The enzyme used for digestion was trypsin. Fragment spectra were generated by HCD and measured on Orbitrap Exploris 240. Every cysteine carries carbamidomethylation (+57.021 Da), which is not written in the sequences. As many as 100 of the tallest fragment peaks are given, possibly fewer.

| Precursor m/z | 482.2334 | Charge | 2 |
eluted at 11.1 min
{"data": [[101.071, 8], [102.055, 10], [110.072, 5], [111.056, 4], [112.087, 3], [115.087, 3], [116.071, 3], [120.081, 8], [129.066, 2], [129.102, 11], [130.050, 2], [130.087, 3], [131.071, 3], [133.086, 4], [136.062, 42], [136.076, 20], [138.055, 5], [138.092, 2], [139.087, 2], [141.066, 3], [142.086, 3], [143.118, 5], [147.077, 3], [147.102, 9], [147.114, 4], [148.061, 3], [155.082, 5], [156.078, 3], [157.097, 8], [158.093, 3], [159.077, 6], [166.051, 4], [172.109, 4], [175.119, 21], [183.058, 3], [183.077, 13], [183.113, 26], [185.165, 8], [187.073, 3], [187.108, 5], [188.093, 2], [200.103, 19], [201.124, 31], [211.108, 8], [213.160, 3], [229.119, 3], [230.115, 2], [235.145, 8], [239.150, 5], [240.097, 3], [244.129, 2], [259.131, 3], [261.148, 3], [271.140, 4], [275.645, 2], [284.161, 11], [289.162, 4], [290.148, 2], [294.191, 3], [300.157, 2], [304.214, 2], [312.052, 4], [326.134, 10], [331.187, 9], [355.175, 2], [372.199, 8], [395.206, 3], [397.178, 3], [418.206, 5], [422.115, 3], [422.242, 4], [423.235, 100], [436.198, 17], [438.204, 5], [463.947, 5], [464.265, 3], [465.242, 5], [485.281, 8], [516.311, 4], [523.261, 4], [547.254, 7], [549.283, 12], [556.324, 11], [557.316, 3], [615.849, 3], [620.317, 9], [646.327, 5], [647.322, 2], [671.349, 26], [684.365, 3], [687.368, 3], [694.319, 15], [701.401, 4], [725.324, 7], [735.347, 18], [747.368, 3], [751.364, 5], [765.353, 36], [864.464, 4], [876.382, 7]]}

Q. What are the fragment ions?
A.
175.119 → y1 +R
289.162 → y2 +N
436.198 → y3 +M(ox)
549.283 → y4 +I
620.317 → y5 +A
735.347 → y6 +D
229.119 → b2 +EV
158.093 → y1-NH3
372.199 → y3-CH4SO
485.281 → y4-CH4SO
556.324 → y5-CH4SO
671.349 → y6-CH4SO
211.108 → b2-H2O
326.134 → b3-H2O
102.055 → a1
201.124 → a2
112.087 → imm(R-NH3)

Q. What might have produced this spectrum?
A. EVDAIM(ox)NR
Match probability: 99%
Other candidates: n/a
Apparently also in the isolation window: AQAFEQDR [z=2] - b2 200.103, b3 271.140, y2 290.148, b4 418.206, b5 547.254, y5 694.319, y6 765.353